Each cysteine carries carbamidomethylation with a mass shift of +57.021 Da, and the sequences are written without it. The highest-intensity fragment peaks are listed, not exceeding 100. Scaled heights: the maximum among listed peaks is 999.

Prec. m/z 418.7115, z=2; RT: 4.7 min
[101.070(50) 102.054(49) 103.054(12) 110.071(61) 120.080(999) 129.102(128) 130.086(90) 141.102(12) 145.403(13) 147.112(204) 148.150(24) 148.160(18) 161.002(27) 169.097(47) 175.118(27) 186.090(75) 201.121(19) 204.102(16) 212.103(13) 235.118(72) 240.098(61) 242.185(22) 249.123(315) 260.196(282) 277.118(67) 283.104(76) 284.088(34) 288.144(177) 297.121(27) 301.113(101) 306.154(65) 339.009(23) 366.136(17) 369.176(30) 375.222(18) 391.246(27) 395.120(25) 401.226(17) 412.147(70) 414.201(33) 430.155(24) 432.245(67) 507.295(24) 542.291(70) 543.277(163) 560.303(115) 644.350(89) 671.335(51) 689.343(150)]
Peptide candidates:
* FEQGDIK (0.99)
Monoisotopic mass: 835.4076 Da; Matched intensity: 71%; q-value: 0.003; Measured neutral mass: 835.408 Da; Order taken from the database: none
Identified fragments: 101.070: immonium Q, 102.054: immonium E, 120.080: immonium F, 129.102: y1-H2O, 130.086: y1-NH3, 147.112: y1, 242.185: y2-H2O, 249.123: a2, 260.196: y2, 277.118: b2, 301.113: int. QGD, 375.222: y3, 430.155: int. EQGD, 432.245: y4, 542.291: y5-H2O, 543.277: y5-NH3, 560.303: y5, 671.335: y6-H2O, 689.343: y6

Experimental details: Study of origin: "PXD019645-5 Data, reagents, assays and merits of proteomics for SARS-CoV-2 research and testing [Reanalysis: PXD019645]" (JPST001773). The protein sample was treated with trypsin for digestion. Measurements were performed with Orbitrap Fusion Lumos as the instrument.